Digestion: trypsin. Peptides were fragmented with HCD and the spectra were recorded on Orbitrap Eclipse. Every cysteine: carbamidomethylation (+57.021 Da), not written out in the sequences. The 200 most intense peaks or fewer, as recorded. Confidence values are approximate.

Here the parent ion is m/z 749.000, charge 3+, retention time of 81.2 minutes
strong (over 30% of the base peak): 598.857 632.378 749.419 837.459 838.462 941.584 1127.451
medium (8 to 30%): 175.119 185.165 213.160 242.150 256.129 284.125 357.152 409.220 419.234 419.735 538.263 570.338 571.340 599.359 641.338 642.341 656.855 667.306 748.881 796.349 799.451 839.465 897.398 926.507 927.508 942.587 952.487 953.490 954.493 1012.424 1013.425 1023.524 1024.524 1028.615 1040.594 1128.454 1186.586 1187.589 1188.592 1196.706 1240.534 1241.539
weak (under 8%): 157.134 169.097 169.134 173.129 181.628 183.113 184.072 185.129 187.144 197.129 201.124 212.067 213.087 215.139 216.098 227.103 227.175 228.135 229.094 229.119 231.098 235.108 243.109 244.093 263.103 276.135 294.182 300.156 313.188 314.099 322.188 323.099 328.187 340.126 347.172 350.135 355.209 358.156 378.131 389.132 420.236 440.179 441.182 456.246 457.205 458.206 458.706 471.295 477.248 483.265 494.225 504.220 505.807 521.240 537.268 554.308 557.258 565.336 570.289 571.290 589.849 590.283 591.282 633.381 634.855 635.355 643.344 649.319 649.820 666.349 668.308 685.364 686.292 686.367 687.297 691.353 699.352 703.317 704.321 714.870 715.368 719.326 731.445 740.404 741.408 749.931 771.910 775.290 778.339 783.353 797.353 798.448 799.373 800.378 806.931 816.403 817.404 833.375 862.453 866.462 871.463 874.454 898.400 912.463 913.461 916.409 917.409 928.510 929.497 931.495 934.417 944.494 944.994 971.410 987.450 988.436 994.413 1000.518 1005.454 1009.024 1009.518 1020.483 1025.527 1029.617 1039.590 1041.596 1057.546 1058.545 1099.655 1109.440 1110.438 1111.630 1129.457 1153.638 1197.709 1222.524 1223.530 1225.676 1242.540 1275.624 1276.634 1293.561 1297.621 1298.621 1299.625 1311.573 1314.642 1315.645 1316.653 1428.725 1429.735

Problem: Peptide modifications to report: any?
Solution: No, nothing to report.

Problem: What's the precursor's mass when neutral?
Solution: Evaluating 3 × (m/z − 1.00728) gives 2243.978 Da.

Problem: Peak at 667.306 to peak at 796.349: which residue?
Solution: The separation is 129.043, consistent with glutamate (E) at residue mass 129.043.

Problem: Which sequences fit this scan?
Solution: VIDFDENTALDDTEEESFR
Certainty: high, 99%

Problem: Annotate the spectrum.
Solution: 175.119 y1; 322.188 y2; 409.220 y3; 538.263 y4; 667.306 y5; 796.349 y6; 897.398 y7; 1012.424 y8; 1127.451 y9; 1240.534 y10; 1311.573 y11; 213.160 b2; 328.187 b3; 590.283 b5; 719.326 b6; 833.375 b7; 934.417 b8; 1005.454 b9; 521.240 y4-NH3; 778.339 y6-H2O; 994.413 y8-H2O; 1109.440 y9-H2O; 1222.524 y10-H2O; 1293.561 y11-H2O; 916.409 b8-H2O; 987.450 b9-H2O; 988.436 b9-NH3; 185.165 a2; 300.156 internal ALD; 378.131 internal DFD; 668.308 y5 13C; 797.353 y6 13C; 898.400 y7 13C; 917.409 b8-H2O 13C; 1013.425 y8 13C; 1110.438 y9-H2O 13C; 1128.454 y9 13C; 1129.457 y9 13C2; 1223.530 y10-H2O 13C; 1241.539 y10 13C; 1242.540 y10 13C2
Probably mixed in: ATEPASPLVPFLQK/2 at m/z 749.42, with 557.258 b6; 632.378 y5; 731.445 y6; 866.462 b9; 941.584 y8; 1028.615 y9; 1099.655 y10; 1196.706 y11